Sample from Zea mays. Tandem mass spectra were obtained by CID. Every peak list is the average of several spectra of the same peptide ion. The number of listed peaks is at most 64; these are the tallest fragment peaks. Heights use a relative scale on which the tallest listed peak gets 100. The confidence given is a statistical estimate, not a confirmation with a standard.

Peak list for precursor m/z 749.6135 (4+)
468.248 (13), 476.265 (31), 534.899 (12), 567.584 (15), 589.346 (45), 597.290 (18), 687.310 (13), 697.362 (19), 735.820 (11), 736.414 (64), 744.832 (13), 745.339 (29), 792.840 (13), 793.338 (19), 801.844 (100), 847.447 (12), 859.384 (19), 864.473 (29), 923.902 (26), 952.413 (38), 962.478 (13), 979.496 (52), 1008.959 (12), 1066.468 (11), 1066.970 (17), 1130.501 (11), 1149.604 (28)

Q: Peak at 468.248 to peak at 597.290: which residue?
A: Taking the difference yields 129.042, in agreement with glutamate (E), residue mass 129.043.

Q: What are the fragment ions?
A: 476.265 [y4], 589.346 [y5], 736.414 [y6], 864.473 [y7], 979.496 [y8], 1149.604 [y10], 697.362 [y12++], 468.248 [b4], 597.290 [b5], 859.384 [b7], 687.310 [b11++], 801.844 [b13++], 534.899 [b13+++], 923.902 [b15++], 952.413 [b16++], 1008.959 [b17++], 1066.468 [b18++], 1130.501 [b19++], 847.447 [y7-NH3], 962.478 [y8-NH3], 735.820 [b12-NH3++], 792.840 [b13-H2O++], 793.338 [b13-NH3++], 1066.970 [b18++ isotope]

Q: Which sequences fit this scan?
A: DRPVEFDKQEENDPFGLDQFLTEVK
Estimated confidence: confident, 99%

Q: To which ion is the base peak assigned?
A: The ion b13++ accounts for m/z 801.844: the first 13 residues (DRPVEFDKQEEND), charge 2+.

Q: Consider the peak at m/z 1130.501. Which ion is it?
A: What appears at m/z 1130.501 is b19++, namely the first 19 residues (DRPVEFDKQEENDPFGLDQ), charge 2+.

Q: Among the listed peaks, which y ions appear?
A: y4, y5, y6, y7, y8, y10 and y12.